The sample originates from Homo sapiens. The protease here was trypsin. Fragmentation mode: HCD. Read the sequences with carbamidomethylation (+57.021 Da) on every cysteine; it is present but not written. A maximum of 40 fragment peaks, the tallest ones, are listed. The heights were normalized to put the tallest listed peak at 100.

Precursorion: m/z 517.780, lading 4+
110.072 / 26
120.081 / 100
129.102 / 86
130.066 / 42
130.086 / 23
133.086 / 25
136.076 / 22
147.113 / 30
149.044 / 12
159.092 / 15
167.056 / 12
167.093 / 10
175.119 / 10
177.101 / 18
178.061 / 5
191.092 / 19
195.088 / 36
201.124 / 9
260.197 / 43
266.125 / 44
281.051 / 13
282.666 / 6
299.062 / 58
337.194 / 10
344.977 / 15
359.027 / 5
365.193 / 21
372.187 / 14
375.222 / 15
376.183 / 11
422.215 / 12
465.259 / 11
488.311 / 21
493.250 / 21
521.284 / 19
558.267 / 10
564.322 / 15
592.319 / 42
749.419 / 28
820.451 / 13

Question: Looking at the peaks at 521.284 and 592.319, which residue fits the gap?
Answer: The match is alanine (A): gap 71.035, residue mass 71.037.

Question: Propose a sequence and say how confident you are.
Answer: GHAVVGAVGAKDWAGGFLDLK (secure, 99%)

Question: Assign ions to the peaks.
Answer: 120.081 = Imm-F, 129.102 = y1-H2O, 266.125 = b3, 260.197 = y2, 592.319 = b7, 195.088 = b2, 147.113 = y1, 749.419 = y7, 110.072 = Imm-H, 130.086 = y1-NH3, 488.311 = y4, 365.193 = b4, 521.284 = b6, 375.222 = y3, 159.092 = Imm-W, 564.322 = a7, 372.187 = int GAKD, 820.451 = y8, 376.183 = int FLD, 337.194 = b8-H2O^2+, 167.093 = a2

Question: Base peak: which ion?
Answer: Peak m/z 120.081 -> Imm-F: the immonium ion of phenylalanine.

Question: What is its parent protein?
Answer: Integrin alpha-L (ITGAL, P20701), residues 361 to 381.